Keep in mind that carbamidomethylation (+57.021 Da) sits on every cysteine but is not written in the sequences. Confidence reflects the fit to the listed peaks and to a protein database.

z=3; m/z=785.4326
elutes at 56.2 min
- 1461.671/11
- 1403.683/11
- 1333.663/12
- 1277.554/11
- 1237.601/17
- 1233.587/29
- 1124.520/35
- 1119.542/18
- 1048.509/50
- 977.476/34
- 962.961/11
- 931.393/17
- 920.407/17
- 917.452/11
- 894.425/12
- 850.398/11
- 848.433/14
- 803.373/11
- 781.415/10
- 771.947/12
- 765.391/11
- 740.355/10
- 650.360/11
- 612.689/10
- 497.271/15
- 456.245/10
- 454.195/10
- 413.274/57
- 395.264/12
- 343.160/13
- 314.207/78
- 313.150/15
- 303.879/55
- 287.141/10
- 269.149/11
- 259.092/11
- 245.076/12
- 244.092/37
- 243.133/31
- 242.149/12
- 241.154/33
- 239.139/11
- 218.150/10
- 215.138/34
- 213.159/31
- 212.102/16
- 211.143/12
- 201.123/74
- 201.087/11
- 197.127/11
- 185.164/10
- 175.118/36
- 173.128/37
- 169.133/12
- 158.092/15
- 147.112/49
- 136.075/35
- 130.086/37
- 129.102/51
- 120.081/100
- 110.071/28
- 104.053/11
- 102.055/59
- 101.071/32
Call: SLLVIPNTLAVNAAQ[Deamidated]DSTDLVAK
Match confidence: 0.99
Elemental formula: C103H176N26O36; Error: +0.8 ppm; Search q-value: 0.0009; Taxon: Homo sapiens
Explained peaks: 129.102 (y1-H2O), 130.086 (y1-NH3), 147.112 (y1), 173.128 (a2), 201.123 (b2), 218.150 (y2), 313.150 (int(PNT)), 314.207 (b3), 395.264 (b4-H2O), 413.274 (b4), 497.271 (int(PNTLA)), 848.433 (y8), 977.476 (y9), 1048.509 (y10), 1119.542 (y11), 1233.587 (y12), 1403.683 (y14)

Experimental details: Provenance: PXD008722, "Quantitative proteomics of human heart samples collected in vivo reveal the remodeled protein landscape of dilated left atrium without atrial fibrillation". Sample source (organism): Homo sapiens. Recorded for this sample: material: right atrium biopsy; clinical group: mitral valve regurgitation; fraction: 2. Proteins were proteolysed with trypsin. These are HCD spectra acquired on Q Exactive.